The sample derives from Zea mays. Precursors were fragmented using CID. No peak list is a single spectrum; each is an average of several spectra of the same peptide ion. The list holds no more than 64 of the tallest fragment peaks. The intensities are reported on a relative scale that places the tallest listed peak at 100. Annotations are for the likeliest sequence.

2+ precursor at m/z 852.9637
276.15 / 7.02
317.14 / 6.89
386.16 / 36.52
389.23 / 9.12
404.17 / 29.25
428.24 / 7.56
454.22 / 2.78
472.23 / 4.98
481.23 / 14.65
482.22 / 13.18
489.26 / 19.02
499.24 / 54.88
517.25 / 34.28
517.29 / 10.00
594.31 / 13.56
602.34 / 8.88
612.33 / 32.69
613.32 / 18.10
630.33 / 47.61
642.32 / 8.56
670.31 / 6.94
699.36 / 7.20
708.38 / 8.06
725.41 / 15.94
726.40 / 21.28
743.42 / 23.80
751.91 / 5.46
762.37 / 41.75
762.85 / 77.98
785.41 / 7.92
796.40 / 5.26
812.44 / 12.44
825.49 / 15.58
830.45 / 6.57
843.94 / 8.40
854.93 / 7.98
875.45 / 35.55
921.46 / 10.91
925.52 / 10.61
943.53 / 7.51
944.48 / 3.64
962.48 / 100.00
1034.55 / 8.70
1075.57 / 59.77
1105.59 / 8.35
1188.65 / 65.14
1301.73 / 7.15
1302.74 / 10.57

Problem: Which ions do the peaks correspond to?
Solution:
* 276.15 = y(2)
* 317.14 = b(3)
* 386.16 = b(4)-H2O
* 389.23 = y(3)
* 404.17 = b(4)
* 428.24 = int(NSIL)
* 489.26 = a(5)
* 499.24 = b(5)-H2O
* 517.25 = b(5)
* 517.29 = y(4)
* 602.34 = a(6)
* 612.33 = b(6)-H2O
* 613.32 = b(6)-NH3
* 630.33 = b(6)
* 725.41 = b(7)-H2O
* 726.40 = b(7)-NH3
* 743.42 = b(7)
* 751.91 = y(13)²⁺
* 762.37 = y(6)
* 812.44 = b(8)-H2O
* 830.45 = b(8)
* 843.94 = p-H2O²⁺
* 875.45 = y(7)
* 925.52 = b(9)-H2O
* 943.53 = b(9)
* 944.48 = y(8)-H2O
* 962.48 = y(8)
* 1075.57 = y(9)
* 1301.73 = y(11)
* 1302.74 = y(11) iso1

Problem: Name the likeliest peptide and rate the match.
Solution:
1) TTNSILISLMNQLEK, 99%

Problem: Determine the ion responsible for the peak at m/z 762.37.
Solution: m/z 762.37, ion y(6), the last 6 residues (MNQLEK), charge 1+.

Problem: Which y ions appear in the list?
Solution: y2, y3, y4, y6, y7, y8, y9, y11 and y13.